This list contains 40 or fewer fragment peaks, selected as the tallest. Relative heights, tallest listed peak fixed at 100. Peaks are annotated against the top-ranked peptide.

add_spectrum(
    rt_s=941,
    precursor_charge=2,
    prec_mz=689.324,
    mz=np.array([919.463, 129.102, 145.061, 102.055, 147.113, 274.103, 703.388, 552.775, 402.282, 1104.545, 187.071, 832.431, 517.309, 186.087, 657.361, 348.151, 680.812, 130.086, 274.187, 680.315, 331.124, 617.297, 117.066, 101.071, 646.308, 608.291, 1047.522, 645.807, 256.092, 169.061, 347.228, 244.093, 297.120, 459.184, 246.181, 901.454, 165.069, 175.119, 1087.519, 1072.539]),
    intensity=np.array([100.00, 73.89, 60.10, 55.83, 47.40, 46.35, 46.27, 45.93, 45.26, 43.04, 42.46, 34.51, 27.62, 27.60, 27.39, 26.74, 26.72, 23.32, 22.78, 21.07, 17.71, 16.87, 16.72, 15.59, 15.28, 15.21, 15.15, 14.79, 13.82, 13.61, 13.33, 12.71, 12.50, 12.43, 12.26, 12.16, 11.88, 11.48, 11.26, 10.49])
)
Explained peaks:
y1: 147.113
y2: 246.181
y3: 402.282
y4: 517.309
y5: 703.388
y6: 832.431
y7: 919.463
y8: 1047.522
y9: 1104.545
y9^2+: 552.775
y10^2+: 617.297
y11^2+: 645.807
b2: 145.061
b3: 274.103
b4: 331.124
b5: 459.184
y1-18: 129.102
y1-17: 130.086
y7-18: 901.454
y9-17: 1087.519
y10-18^2+: 608.291
b3-18: 256.092
a2: 117.066
p-18^2+: 680.315
p-17^2+: 680.812
internal GE-18: 169.061
internal GQ: 186.087
internal GE: 187.071
internal GEG: 244.093
Imm-Q: 101.071
Imm-E: 102.055
y11^2+ iso1: 646.308
Ranking:
1. SGEGQSEWDRVK [firm]
Formula: C57H88N18O22
Monoisotopic mass: 1376.6321 Da
Bonds covered: 11 of 11
Protein: Succinyl-diaminopimelate desuccinylase (COPRO5265_0246, B5Y767)
Location: 32-43
Taxon: Coprothermobacter proteolyticus
Order taken from the database: none

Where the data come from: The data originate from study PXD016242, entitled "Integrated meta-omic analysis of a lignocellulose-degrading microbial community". The sample: organism: SEM1b microbial consortium (Ruminiclostridium thermocellum, Coprothermobacter proteolyticus, Methanothermobacter thermautotrophicus and others); material: cells from culture; medium: spruce cellulose medium; time: 23 h. Peptides were generated by digestion with trypsin. These are HCD spectra acquired on Q Exactive.